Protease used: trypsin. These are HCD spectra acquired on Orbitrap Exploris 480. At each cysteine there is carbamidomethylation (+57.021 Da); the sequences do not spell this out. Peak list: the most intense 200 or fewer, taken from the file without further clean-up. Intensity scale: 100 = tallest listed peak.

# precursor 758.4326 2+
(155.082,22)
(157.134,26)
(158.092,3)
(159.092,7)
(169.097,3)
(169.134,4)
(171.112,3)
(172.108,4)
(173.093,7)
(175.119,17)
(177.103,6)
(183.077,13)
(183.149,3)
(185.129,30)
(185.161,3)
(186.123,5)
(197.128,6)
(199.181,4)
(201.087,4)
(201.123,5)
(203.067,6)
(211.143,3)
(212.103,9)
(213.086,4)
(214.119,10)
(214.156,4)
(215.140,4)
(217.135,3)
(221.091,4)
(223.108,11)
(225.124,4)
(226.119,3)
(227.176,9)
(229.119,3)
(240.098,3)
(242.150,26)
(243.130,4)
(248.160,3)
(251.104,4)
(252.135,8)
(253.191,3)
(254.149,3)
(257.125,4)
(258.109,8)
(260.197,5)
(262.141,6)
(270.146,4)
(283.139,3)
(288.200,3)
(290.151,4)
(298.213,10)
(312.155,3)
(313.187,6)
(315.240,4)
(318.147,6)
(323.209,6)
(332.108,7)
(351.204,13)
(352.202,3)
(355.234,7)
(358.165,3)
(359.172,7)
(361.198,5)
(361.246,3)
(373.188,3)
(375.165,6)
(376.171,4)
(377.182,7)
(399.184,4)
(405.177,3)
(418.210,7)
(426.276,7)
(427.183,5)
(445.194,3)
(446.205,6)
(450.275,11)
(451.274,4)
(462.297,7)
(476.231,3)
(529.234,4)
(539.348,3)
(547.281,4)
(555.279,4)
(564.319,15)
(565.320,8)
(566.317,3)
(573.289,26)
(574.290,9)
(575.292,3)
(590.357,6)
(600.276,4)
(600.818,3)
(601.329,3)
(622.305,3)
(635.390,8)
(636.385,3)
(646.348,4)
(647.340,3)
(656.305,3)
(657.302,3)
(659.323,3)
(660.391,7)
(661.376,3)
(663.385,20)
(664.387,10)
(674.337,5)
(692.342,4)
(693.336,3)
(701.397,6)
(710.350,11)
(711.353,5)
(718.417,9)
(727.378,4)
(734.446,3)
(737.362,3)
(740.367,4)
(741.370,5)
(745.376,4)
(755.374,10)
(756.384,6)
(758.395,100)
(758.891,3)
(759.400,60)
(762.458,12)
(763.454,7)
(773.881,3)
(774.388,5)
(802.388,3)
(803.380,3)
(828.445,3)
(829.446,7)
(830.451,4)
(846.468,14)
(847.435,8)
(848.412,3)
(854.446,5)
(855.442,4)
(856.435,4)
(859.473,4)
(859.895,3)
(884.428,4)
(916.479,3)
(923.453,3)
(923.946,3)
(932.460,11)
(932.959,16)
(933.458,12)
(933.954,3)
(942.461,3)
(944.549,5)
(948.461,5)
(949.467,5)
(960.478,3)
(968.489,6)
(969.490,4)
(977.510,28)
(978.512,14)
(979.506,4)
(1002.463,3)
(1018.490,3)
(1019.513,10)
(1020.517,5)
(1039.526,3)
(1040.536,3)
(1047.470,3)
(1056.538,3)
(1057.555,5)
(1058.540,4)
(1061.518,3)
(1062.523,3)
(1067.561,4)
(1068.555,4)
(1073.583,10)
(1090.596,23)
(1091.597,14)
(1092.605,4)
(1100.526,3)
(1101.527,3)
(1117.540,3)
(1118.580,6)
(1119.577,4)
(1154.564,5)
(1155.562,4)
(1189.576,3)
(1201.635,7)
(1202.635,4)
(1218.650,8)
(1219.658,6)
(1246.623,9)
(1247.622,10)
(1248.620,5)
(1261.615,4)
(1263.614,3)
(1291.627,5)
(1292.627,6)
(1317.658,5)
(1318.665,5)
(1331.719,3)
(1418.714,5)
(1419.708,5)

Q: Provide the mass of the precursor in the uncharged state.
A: 1514.851 Da; that is (m/z − 1.00728) times 2.

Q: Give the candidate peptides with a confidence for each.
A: ALLQLMQQQTTLK (99%)

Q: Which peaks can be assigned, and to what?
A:
mz,ion
260.197,y2
361.246,y3
462.297,y4
590.357,y5
718.417,y6
846.468,y7
977.510,y8
1090.596,y9
1218.650,y10
1331.719,y11
185.129,b2
298.213,b3
426.276,b4
539.348,b5
701.397,y6-NH3
828.445,y7-H2O
829.446,y7-NH3
960.478,y8-NH3
1073.583,y9-NH3
1201.635,y10-NH3
600.818,y10-H2O^2
601.329,y10-NH3^2
157.134,a2
355.234,internal LLQ
830.451,y7-NH3 13C
978.512,y8 13C
1091.597,y9 13C
1092.605,y9 13C2
1202.635,y10-NH3 13C
1219.658,y10 13C